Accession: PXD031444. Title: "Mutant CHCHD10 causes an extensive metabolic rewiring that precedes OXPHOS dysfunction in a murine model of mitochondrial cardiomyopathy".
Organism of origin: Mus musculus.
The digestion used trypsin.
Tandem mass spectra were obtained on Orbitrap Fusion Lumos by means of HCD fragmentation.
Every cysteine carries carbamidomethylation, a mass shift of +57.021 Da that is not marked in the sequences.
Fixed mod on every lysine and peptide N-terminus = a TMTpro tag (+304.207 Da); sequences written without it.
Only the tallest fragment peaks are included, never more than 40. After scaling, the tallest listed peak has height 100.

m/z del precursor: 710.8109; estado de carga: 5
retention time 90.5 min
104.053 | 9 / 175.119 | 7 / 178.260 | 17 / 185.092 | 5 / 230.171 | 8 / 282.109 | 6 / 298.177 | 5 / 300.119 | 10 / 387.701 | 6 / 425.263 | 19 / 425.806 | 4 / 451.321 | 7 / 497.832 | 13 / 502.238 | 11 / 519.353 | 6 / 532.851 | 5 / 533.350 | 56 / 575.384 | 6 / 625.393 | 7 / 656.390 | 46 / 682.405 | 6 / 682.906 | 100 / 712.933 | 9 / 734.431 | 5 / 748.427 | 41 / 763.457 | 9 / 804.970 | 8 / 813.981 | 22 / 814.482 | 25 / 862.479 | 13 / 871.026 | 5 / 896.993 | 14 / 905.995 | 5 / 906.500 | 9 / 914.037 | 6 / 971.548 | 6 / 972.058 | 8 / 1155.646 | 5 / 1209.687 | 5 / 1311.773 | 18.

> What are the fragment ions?
104.05 [Imm-M], 175.12 [y1], 185.09 [internal PS], 282.11 [internal PSD-H2O], 300.12 [internal PSD], 425.26 [y3], 425.81 [b2(2+)], 497.83 [b4(2+)], 533.35 [b5(2+)], 625.39 [b7(2+)], 656.39 [y8(2+)], 682.91 [b8(2+)], 712.93 [y9(2+)], 748.43 [b9(2+)], 763.46 [y10(2+)], 804.97 [b10(2+)], 813.98 [y11(2+)], 814.48 [y11(2+)+i], 862.48 [b11(2+)], 896.99 [b12-H2O(2+)], 906.00 [b12(2+)], 906.50 [b12(2+)+i], 914.04 [y13(2+)], 971.55 [y14(2+)], 972.06 [y14(2+)+i], 1311.77 [y8]

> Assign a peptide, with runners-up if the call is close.
LKGSAPSDMLDSLTTIPELKDHLR
Estimated probability: 99%
Lower-ranked matches: none

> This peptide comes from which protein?
Fermitin family homolog 3 (Fermt3, Q8K1B8), residues 334 to 357.

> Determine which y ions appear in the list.
y1, y3, y8, y9, y10, y11, y13 and y14.